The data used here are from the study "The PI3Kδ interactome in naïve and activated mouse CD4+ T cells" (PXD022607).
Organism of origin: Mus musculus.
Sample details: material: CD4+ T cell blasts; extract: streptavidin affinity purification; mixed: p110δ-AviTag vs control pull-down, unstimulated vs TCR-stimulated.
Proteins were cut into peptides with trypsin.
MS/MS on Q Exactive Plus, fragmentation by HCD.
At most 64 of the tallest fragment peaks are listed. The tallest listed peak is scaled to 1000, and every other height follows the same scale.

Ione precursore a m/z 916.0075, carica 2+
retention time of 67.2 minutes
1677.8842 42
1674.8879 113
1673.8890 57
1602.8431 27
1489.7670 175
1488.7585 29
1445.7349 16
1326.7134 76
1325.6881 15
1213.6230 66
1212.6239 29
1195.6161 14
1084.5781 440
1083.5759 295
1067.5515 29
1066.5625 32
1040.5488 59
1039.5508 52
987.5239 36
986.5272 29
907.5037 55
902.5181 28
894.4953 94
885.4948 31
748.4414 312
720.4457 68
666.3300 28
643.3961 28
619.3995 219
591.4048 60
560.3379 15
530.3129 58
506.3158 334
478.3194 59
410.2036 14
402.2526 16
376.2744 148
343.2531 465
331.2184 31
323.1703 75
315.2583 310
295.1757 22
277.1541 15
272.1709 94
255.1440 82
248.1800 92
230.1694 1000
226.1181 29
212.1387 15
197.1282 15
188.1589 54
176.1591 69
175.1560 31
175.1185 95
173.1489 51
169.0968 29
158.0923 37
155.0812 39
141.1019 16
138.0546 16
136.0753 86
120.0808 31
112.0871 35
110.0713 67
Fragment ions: 112.09 is imm. R-NH3; 136.08 is imm. Y; 141.10 is internal PA-CO; 155.08 is internal PG; 158.09 is y1-NH3; 169.10 is internal PA; 175.12 is y1; 226.12 is internal GPA; 230.17 is whole tag; 255.14 is y2-NH3; 272.17 is y2; 277.15 is internal YL; 315.26 is a1; 323.17 is internal PGPA; 343.25 is b1; 410.20 is internal PGPAS; 478.32 is a2; 506.32 is b2; 591.40 is a3; 619.40 is b3; 720.45 is a4; 748.44 is b4; 902.52 is b6; 907.50 is precursor-NH3 2+; 986.53 is y10; 987.52 is y10 13C; 1083.58 is y11; 1212.62 is y12; 1488.76 is y14
Proposed peptide: [TMT6plex]-IYLEPGPASTSLTPR, 99%
Modifications: a TMT 6/10/11-plex tag on the N-terminus | Chemical formula: C80[13C]4H136N19[15N]O25 | Precursor mass error: -4.7 ppm | Intensity explained: 65% | Backbone bonds with an ion: 8 of 14 | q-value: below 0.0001 | Protein's organism: Mus musculus